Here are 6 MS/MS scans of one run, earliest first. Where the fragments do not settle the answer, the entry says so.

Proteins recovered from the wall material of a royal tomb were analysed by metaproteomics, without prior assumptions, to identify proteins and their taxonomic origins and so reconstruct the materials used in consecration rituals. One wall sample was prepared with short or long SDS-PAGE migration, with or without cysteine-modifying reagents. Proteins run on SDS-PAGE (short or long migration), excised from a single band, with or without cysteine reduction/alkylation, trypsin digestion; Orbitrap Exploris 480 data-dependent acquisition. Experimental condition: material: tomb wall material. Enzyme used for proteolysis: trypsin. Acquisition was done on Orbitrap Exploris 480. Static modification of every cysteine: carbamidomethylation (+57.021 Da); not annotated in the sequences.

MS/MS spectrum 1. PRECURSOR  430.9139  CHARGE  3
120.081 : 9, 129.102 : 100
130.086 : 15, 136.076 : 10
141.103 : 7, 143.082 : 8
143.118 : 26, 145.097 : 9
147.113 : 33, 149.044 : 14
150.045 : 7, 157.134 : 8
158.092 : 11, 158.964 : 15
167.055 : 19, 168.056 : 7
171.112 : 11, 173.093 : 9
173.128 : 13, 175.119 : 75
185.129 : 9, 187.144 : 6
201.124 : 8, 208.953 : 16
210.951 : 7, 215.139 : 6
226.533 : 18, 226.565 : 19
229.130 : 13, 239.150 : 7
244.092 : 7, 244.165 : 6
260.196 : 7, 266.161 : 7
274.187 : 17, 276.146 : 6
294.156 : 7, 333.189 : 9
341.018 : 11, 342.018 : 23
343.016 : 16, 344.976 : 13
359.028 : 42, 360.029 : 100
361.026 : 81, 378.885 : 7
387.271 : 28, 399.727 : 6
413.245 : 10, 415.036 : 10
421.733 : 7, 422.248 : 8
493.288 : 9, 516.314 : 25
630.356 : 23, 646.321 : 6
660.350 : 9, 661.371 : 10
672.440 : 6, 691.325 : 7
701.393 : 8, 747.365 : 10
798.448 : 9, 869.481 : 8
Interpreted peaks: 175.119 -> y1 | 274.187 -> y2 | 516.314 -> y4 | 630.356 -> y5 | 701.393 -> y6 | 798.448 -> y7 | 399.727 -> y7(2+) | 869.481 -> y8 | 378.885 -> y10(3+) | 294.156 -> b3 | 422.248 -> b4 | 493.288 -> b5 | 661.371 -> b7 | 158.092 -> y1-NH3 | 276.146 -> b3-H2O | 129.102 -> a2 | 266.161 -> a3
Proposed peptides:
1. GVHKAPANE[Methyl]VVR (50%)
2. none of these (50%)

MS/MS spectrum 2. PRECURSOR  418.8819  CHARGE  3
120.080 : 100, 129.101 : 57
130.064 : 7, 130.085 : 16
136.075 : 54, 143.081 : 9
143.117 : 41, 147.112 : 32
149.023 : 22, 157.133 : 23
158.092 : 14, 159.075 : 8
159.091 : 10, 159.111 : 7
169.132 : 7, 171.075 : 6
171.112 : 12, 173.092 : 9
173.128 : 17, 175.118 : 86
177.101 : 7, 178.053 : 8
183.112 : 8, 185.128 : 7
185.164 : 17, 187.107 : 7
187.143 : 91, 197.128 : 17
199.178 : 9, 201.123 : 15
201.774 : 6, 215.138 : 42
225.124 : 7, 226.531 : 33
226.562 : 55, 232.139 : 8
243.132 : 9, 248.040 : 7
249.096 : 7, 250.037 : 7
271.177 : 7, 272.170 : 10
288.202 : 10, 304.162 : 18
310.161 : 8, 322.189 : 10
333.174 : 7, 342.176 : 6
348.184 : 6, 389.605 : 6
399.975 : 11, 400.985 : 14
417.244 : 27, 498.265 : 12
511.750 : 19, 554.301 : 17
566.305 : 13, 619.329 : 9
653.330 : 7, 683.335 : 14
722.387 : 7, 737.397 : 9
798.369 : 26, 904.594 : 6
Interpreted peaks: 175.118 -> y1 | 304.162 -> y2 | 417.244 -> y3 | 554.301 -> y4 | 683.335 -> y5 | 342.176 -> y5(2+) | 798.369 -> y6 | 215.138 -> b2 | 158.092 -> y1-NH3 | 333.174 -> y5-H2O(2+) | 511.750 -> y8-H2O(2+) | 197.128 -> b2-H2O | 187.143 -> a2
Proposed peptides:
1. TLELDEHLQ[Deamidated]R (99%)

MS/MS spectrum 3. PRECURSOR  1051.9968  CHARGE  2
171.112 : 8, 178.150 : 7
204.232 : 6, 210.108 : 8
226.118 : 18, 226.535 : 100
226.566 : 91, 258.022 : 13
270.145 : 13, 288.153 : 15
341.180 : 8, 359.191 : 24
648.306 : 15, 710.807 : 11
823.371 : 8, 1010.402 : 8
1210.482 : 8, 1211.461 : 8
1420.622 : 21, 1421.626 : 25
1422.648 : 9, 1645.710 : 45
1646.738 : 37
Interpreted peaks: 648.306 -> y5 | 1010.402 -> y8 | 1210.482 -> y10 | 1420.622 -> y12 | 710.807 -> y12(2+) | 1645.710 -> y14 | 823.371 -> y14(2+) | 288.153 -> b3 | 359.191 -> b4 | 270.145 -> b3-H2O | 341.180 -> b4-H2O | 1421.626 -> y12 isotope
Proposed peptides:
1. TSVAVPQPIAESCN[Deamidated]ELCAR (90%)

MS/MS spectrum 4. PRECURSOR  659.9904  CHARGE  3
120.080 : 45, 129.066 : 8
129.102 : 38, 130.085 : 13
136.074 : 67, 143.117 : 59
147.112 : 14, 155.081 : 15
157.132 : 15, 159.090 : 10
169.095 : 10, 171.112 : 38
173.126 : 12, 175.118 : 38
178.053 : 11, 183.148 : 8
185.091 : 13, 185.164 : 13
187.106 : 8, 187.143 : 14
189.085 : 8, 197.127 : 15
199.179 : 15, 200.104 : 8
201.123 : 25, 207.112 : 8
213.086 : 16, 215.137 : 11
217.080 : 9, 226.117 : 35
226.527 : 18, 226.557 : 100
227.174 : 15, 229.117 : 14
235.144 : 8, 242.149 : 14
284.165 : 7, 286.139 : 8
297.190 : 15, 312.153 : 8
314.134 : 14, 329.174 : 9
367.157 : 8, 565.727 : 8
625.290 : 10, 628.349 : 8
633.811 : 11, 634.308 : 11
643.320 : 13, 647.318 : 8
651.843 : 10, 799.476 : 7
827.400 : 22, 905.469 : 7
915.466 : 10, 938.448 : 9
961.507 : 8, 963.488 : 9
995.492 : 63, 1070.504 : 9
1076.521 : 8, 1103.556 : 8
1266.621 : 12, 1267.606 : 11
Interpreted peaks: 147.112 -> y1 | 200.104 -> y3(2+) | 643.320 -> y5 | 827.400 -> y7 | 1070.504 -> y9 | 1266.621 -> y11 | 633.811 -> y11(2+) | 171.112 -> b2 | 129.102 -> y1-H2O | 130.085 -> y1-NH3 | 938.448 -> y8-NH3 | 625.290 -> y11-NH3(2+) | 143.117 -> a2 | 314.134 -> int PDT | 120.080 -> Imm-F | 634.308 -> y11(2+) isotope
Proposed peptides:
1. GLLDPDTPVDQPSPFDHK (85%)
2. none of these (15%)

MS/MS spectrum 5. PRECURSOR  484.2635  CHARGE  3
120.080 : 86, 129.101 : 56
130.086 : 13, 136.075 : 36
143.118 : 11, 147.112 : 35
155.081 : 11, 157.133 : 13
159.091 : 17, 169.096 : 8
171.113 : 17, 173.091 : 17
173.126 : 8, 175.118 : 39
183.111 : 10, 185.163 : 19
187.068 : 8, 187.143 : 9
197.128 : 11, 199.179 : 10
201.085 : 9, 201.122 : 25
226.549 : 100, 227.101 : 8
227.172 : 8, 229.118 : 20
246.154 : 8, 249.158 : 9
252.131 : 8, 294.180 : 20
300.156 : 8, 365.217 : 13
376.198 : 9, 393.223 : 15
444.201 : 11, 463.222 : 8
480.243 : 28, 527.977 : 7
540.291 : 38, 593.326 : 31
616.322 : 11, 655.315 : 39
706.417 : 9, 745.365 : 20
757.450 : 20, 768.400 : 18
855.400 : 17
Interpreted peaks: 147.112 -> y1 | 294.180 -> y2 | 365.217 -> y3 | 183.111 -> y3(2+) | 480.243 -> y4 | 593.326 -> y5 | 706.417 -> y6 | 616.322 -> b6 | 745.365 -> b7 | 129.101 -> y1-H2O | 130.086 -> y1-NH3 | 463.222 -> y4-NH3 | 300.156 -> b6-NH3(2+) | 120.080 -> Imm-F
Proposed peptides:
1. AKLSTDELLDAFK (99%)

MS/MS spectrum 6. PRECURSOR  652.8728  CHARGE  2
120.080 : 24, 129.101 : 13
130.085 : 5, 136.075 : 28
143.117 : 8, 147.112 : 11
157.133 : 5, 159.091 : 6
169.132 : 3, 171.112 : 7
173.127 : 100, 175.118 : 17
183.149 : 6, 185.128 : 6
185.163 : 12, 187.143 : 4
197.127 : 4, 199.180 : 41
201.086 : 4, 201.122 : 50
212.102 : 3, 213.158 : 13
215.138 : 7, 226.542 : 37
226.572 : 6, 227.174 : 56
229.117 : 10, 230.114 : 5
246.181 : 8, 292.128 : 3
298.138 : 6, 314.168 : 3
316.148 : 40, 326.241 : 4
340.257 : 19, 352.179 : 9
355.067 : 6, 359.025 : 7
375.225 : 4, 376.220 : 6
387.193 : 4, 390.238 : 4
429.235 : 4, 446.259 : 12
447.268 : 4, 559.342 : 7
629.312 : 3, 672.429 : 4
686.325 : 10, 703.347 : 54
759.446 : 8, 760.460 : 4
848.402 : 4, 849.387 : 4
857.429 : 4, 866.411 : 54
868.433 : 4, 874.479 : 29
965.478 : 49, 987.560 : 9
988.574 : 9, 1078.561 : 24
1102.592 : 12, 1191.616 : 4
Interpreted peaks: 147.112 -> y1 | 246.181 -> y2 | 375.225 -> y3 | 446.259 -> y4 | 559.342 -> y5 | 672.429 -> y6 | 759.446 -> y7 | 874.479 -> y8 | 987.560 -> y9 | 1102.592 -> y10 | 201.122 -> b2 | 316.148 -> b3 | 429.235 -> b4 | 129.101 -> y1-H2O | 130.085 -> y1-NH3 | 298.138 -> b3-H2O | 173.127 -> a2 | 314.168 -> int IAE
Proposed peptides:
1. SLDLN[Deamidated]SIIAEVK with an M+2 precursor (90%)